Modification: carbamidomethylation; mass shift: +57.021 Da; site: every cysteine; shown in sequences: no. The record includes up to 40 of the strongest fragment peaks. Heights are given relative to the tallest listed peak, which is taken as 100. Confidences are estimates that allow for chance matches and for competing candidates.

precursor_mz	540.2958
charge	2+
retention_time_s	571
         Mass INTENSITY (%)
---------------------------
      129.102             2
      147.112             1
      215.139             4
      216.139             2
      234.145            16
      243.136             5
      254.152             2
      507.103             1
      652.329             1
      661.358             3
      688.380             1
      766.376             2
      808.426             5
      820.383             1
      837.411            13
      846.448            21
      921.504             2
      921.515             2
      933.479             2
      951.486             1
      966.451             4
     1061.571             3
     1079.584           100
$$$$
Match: GTLFVRGDSK (0.99)
Calculated monoisotopic mass: 1078.5771 Da
Precursor mass error: -0.1 ppm
Cleavages seen: 5 of 9
Precursor neutral mass: 1078.577 Da
Fragment ions: 147.11: y1+, 234.15: y2+, 661.36: y6+, 808.43: y7+, 921.52: y8+, 846.45: b8+, 933.48: b9+, 129.10: y1-H2O+, 254.15: b3-H2O+, 1079.58: precursor+

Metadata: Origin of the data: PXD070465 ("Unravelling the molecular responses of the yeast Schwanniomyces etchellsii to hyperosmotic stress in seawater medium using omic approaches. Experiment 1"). Conditions of this sample: organism: Schwanniomyces etchellsii; strain: CECT 11406; material: yeast cells. Proteolysis was carried out with trypsin. Acquisition was done on TripleTOF 6600+.